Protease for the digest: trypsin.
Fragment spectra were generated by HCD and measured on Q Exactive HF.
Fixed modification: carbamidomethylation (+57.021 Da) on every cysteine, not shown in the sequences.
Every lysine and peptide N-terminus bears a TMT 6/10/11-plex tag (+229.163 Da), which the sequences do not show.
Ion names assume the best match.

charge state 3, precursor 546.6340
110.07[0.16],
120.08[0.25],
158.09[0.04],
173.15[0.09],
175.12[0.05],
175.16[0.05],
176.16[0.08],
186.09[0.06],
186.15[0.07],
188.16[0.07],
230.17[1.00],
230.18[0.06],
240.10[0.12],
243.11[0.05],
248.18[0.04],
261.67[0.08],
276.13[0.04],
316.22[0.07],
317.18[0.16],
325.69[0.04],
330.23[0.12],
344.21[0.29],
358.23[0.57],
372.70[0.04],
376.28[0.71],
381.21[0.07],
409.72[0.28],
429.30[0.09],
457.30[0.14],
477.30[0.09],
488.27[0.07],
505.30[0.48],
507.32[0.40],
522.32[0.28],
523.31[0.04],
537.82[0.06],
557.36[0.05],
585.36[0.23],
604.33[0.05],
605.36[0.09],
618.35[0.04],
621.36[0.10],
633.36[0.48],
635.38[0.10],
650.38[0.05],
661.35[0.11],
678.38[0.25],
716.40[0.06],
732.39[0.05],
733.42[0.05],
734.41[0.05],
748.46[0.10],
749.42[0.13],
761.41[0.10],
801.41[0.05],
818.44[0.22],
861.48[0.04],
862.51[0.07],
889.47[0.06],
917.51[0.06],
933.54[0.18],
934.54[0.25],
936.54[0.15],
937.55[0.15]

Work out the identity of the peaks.
230.17 = intact tag, 376.28 = y1, 358.23 = b1, 505.30 = b2, 633.36 = b3, 507.32 = y2, 678.38 = y4, 120.08 = immonium F, 818.44 = b5, 749.42 = y5, 330.23 = a1, 661.35 = y4-NH3, 621.36 = y3, 761.41 = b4, 477.30 = a2, 605.36 = a3, 488.27 = b2-NH3, 889.47 = b6, 186.09 = int QG, 733.42 = a4, 243.11 = int AGN, 732.39 = y5-NH3, 801.41 = b5-NH3, 604.33 = y3-NH3, 861.48 = a6, 158.09 = int QG-CO, 276.13 = int FQ

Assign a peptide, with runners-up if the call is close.
QFQQGAAGNMK
Estimated probability: 0.99

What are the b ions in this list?
b1, b2, b3, b4, b5 and b6.

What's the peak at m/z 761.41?
The annotation at m/z 761.41 is b4, which stands for the first 4 residues (QFQQ), charge 1+.